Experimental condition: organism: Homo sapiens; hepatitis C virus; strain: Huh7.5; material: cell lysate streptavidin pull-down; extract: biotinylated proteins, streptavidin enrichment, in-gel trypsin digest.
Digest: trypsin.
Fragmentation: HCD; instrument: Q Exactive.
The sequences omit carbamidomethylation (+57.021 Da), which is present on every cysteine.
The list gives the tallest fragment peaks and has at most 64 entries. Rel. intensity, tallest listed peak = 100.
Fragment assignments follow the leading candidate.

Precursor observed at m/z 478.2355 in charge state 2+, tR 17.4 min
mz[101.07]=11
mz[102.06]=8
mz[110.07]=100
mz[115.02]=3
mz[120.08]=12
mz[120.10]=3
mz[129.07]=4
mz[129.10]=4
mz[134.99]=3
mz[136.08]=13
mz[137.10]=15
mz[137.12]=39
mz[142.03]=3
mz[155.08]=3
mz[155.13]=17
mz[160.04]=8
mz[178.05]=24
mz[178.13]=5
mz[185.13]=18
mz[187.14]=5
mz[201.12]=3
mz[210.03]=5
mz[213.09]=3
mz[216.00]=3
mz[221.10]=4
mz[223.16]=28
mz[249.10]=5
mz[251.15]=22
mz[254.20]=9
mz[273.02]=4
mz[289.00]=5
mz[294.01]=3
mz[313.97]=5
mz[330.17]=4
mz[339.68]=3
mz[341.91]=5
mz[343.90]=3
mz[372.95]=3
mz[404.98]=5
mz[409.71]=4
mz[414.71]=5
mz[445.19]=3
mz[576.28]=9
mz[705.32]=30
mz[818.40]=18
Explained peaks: y1 +R[Label:13C(6)15N(4)] (185.13) | y4 +NNY (576.28) | y5 +E (705.32) | y6 +L (818.40) | y6++ (409.71) | b2 +HL (251.15) | a2 (223.16) | immonium E (102.06) | immonium H (110.07) | immonium Y (136.08)
Rank 1: HLENNYR[Label:13C(6)15N(4)]
Probability: 95%
Modifications: a heavy SILAC label on R7
Calculated mass: 954.4547 Da
Intensity explained: 51%
Backbone bonds with an ion: 4 of 6
Source protein: Acyl-CoA:lysophosphatidylglycerol acyltransferase 1 (LPGAT1, Q92604)
Stretches of unproven order: N4-Y6